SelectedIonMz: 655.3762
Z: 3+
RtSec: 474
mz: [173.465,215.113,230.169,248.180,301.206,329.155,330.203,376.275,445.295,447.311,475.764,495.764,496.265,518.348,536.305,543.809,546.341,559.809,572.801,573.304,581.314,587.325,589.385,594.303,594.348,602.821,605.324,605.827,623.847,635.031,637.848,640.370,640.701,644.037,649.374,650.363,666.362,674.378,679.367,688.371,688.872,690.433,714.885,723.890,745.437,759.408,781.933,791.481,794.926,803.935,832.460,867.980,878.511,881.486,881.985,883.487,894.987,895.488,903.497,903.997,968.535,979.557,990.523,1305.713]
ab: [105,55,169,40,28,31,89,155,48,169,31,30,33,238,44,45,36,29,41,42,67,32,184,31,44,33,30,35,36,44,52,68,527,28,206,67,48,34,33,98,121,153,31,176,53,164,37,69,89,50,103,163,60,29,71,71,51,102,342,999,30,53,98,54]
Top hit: [TMT6plex]-ATTRPGTATSTTAAAK[TMT6plex]
Estimated confidence: 99%
Alternatives: nothing close
Chemical formula: C77[13C]8H148N22[15N]2O28
Share of listed intensity explained: 42%
Bond coverage: 11 of 15
From protein: Uncharacterized protein (CTHT_0043130, G0SAQ6)
Organism: Chaetomium thermophilum
Specificity: one end was not made by the enzyme
Stretches of unproven order: T3-R4, P5-A8
Peak assignments: 518.348 [y3], 649.374 [precursor-H2O 3+], 589.385 [y4], 723.890 [b13 2+], 230.169 [cleaved tag], 447.311 [y2], 759.408 [b14 2+], 376.275 [y1], 690.433 [y5], 688.872 [b12 2+ isotope], 832.460 [y15 2+], 688.371 [b12 2+], 330.203 [b4 2+], 794.926 [b15 2+], 791.481 [y6], 878.511 [y7], 1305.713 [y12], 979.557 [y8], 637.848 [b11 2+], 543.809 [b9 2+], 781.933 [y14 2+], 679.367 [b12-H2O 2+], 587.325 [b10 2+], 714.885 [b13-H2O 2+], 968.535 [b8-NH3], 301.206 [b1]

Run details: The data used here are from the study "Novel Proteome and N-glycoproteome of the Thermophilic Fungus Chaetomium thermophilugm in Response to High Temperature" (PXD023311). The sample originates from Thermochaetoides thermophila. Recorded for this sample: strain: CGMCC 3.17990; material: mycelium; medium: CCM medium; time: 3 days growth; temperature: 30, 50 and 55 °C mixed in one TMT set; fraction: 4. Peptides were generated by digestion with trypsin. Instrument = Q Exactive Plus; fragmentation = HCD.